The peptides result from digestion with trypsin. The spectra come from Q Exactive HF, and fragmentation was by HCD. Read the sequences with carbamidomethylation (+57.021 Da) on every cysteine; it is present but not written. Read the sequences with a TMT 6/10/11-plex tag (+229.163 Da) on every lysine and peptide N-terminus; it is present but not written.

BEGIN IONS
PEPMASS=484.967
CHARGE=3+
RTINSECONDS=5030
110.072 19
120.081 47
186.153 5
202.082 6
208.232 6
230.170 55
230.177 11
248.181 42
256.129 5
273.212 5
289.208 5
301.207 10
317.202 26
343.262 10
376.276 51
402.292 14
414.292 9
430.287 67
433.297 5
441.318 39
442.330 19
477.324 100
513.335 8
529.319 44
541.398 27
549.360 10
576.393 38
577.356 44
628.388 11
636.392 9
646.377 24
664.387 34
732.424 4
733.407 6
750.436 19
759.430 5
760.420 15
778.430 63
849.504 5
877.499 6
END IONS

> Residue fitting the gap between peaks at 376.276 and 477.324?
For a gap of 101.048, the match is threonine (T), with residue mass 101.048.

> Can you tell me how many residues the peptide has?
9 residues.

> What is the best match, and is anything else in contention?
SLFSNVVTK
P(correct): 0.99

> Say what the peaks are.
immonium F 120.081; int SN 202.082; intact tag 230.170; a1 289.208; b1 317.202; y1 376.276; a2 402.292; b2 430.287; y2 477.324; a3 549.360; y3 576.393; b3 577.356; a4 636.392; b4-H2O 646.377; b4 664.387; a5 750.436; b5-H2O 760.420; b5 778.430; a6 849.504; b6 877.499

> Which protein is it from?
Bifunctional purine biosynthesis protein ATIC (ATIC, P31939), residues 398 to 406.

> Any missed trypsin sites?
Count: 0.